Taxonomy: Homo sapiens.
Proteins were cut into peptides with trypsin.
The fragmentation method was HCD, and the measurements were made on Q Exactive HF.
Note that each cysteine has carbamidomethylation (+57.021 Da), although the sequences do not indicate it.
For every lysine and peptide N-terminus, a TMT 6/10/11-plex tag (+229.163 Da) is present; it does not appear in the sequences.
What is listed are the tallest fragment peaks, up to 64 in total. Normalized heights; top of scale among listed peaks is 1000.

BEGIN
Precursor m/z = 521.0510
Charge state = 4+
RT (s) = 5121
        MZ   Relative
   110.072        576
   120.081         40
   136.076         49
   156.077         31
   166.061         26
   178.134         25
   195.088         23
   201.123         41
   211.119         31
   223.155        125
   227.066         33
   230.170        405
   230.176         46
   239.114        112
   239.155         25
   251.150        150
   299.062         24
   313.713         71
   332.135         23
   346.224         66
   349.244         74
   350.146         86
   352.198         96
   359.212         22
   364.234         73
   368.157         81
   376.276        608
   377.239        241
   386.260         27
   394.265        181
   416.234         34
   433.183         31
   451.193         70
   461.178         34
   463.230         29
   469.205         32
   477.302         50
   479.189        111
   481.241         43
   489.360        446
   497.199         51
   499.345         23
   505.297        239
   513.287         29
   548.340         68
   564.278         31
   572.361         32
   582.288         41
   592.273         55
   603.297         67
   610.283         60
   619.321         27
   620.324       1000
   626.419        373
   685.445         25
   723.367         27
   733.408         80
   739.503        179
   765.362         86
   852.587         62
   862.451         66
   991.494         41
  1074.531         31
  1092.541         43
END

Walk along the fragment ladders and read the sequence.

Neutral precursor mass: 2080.175 Da, from m/z 521.0510 at charge 4+.

y ions: C-terminus first, starting mass water plus a proton (19.018):
y1 376.276: +357.258 = K(+229.16)
y2 489.360: +113.084 = L/I
y3 626.419: +137.059 = H
y4 739.503: +113.084 = L/I
y5 852.587: +113.084 = L/I
MH+ minus the last y ion: 1228.60 = an unresolved gap

b series from the N-terminal end, starting value H+ (1.007):
b1 377.239: +376.232 = F with the terminal +229.16
b2 505.297: +128.058 = Q
b3 620.324: +115.027 = D
b4 733.408: +113.084 = L/I
b5 862.451: +129.043 = E
b6 991.494: +129.043 = E
b7 1092.541: +101.047 = T

Joining the ladders at b 1092.541 and y 852.587: 137.06 = H

FQDIEETHLIHIK matches; calculated mass 2080.172 Da. The mass differences alone cannot distinguish L from I.

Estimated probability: 0.99
Explained peaks: 110.072 is imm H; 120.081 is imm F; 211.119 is internal TH-CO; 223.155 is internal HL-CO; 230.170 is intact tag; 239.114 is internal TH; 251.150 is internal HL; 313.713 is y3(2+); 349.244 is a1; 350.146 is internal ETH-H2O; 352.198 is internal THL; 364.234 is y7(3+); 368.157 is internal ETH; 376.276 is y1; 377.239 is b1; 477.302 is a2; 481.241 is internal ETHL; 489.360 is y2; 497.199 is internal EETH; 505.297 is b2; 603.297 is b3-NH3; 620.324 is b3; 626.419 is y3; 733.408 is b4; 739.503 is y4; 852.587 is y5; 862.451 is b5; 991.494 is b6; 1074.531 is b7-H2O; 1092.541 is b7